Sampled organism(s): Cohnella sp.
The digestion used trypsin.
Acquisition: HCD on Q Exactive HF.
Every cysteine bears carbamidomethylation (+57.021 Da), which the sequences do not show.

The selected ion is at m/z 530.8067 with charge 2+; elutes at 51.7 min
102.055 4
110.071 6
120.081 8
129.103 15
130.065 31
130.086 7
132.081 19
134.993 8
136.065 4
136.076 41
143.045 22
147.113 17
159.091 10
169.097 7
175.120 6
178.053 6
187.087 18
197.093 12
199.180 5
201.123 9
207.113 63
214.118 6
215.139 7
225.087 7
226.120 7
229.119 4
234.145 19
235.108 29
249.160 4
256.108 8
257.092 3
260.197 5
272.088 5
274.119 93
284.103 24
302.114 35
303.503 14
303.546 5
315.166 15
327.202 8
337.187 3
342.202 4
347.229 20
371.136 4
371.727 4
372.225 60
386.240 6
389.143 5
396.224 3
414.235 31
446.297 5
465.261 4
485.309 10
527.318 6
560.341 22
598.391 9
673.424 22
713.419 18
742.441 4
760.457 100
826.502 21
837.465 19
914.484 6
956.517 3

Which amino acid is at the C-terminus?
K (lysine).

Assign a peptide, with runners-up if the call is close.
AYLDLLPQK
Estimated probability: 99%

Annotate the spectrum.
mz,ion
129.103,y1-H2O
130.086,y1-NH3
136.076,immonium Y
147.113,y1
207.113,a2
235.108,b2
342.202,internal LDL
372.225,y3
485.309,y4
598.391,y5
713.419,y6
826.502,y7
Likely also present: DWSINVISK/2 at m/z 531.29, with y2 234.145, b2 302.114, y3 347.229, b3 389.143, y4 446.297, y5 560.341, y6 673.424, y7 760.457